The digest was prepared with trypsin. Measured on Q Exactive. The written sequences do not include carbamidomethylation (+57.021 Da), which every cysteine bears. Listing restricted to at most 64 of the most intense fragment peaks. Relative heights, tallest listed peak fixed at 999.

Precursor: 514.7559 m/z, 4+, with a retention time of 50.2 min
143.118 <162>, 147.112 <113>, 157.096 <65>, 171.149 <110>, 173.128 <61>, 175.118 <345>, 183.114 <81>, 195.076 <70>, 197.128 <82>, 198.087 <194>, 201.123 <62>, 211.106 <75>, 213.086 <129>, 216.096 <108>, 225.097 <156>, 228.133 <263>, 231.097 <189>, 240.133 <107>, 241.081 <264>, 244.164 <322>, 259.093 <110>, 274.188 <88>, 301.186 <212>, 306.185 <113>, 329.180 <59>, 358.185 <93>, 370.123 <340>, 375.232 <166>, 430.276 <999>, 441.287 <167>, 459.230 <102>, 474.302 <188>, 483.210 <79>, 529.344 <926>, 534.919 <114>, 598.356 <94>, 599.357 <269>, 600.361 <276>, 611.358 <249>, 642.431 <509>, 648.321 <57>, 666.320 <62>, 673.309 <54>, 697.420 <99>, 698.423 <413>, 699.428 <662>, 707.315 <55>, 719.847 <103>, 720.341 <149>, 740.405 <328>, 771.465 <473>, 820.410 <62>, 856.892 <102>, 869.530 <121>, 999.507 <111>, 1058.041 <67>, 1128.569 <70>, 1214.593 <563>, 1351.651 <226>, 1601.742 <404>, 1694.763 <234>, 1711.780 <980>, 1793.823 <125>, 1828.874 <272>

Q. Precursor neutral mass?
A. Mass (neutral) 2054.994 Da, computed as (m/z − 1.00728) × 4.

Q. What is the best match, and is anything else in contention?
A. AGVVQYSHSQMQEHVSLR
Conf.: 99%

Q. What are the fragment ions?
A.
y1: 175.118
b3: 228.133
y5(2+): 306.185
y3: 375.232
y4: 474.302
y5: 611.358
y12(2+): 719.847
y6: 740.405
y14-17(2+): 856.892
y8: 999.507
y10: 1214.593
y11: 1351.651
y13: 1601.742
y14-18: 1711.780
y15: 1828.874

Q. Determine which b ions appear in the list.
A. b3.